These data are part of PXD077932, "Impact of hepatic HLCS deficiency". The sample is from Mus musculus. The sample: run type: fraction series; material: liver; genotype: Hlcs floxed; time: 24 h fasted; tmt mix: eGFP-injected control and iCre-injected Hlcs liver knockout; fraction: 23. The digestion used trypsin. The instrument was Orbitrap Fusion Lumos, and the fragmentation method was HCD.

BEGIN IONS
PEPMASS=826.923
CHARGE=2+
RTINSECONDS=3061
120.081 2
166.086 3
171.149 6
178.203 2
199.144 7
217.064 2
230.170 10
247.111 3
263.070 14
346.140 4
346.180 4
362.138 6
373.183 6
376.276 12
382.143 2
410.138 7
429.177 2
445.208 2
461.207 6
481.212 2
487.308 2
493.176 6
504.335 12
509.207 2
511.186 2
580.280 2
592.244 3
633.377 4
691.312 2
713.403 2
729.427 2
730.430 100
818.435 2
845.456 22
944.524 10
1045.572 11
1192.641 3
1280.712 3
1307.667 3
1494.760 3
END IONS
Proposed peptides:
- VVM(+15.99)DFTVDPEQK(+229.16) (0.99)
Mods: oxidation on M3 and a TMT 6/10/11-plex tag on K12; Formula: C70[13C]4H118N15[15N]O24S; Theoretical neutral mass: 1651.8330 Da; Share of listed intensity explained: 85%; Backbone bonds with an ion: 10 of 11; Protein: Small ribosomal subunit protein mS39 (Ptcd3, Q14C51); Location: 649-660
Annotated peaks: 730.43 y4; 845.46 y5; 263.07 internal M(+15.99)D; 504.34 y2; 376.28 y1; 1045.57 y7; 230.17 intact tag; 944.52 y6; 410.14 internal M(+15.99)DF; 199.14 b2; 362.14 internal VM(+15.99)D; 171.15 a2; 461.21 b4; 633.38 y3; 346.18 b3; 1192.64 y8; 1307.67 y9; 247.11 internal VM(+15.99); 487.31 y2-NH3; 511.19 internal M(+15.99)DFT; 509.21 internal VM(+15.99)DF; 713.40 y4-NH3; 120.08 immonium F; 691.31 b6-H2O